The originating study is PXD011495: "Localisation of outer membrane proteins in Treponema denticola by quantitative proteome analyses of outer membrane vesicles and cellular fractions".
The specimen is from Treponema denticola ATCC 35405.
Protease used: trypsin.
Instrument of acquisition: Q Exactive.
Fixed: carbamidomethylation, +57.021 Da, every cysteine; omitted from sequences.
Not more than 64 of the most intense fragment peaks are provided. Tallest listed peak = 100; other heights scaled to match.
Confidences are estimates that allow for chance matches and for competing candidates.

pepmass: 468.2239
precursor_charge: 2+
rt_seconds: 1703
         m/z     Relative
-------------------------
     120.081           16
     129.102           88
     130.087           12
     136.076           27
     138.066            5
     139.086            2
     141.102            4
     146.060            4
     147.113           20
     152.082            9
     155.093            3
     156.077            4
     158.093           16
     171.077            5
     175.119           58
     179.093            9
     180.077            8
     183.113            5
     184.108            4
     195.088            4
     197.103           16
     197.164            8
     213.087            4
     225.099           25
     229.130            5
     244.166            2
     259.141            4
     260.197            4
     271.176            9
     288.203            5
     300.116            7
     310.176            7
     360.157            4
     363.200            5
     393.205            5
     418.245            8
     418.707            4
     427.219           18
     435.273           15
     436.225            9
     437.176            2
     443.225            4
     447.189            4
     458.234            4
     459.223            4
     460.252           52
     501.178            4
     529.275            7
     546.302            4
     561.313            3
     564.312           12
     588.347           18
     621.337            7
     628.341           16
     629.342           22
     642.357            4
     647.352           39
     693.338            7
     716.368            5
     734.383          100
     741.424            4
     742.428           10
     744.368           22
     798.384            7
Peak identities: 120.081 = immonium F, 158.093 = y1-NH3, 175.119 = y1, 197.103 = a2, 225.099 = b2, 271.176 = y2-NH3, 288.203 = y2, 418.245 = y3-NH3, 435.273 = y3, 436.225 = precursor-CH4SO++, 437.176 = b4-CH4SO, 459.223 = precursor-H2O++, 501.178 = b4, 546.302 = y4-H2O, 564.312 = y4, 647.352 = y5-CH4SO, 693.338 = y5-H2O, 734.383 = y6-CH4SO, 798.384 = y6
Call: HSM(+15.99)EFLR [99%]
PTMs: oxidation on M3
Molecular formula: C40H62N12O12S
Error: +0.2 ppm
Share of listed intensity explained: 43%
Cleavages seen: 6 of 6
Source protein: Asparagine--tRNA ligase (asnS, Q73P19)
Position in protein: 115-121
Organism: Treponema denticola
Observed mass: 934.433 Da
Order not fixed by the main ion series: none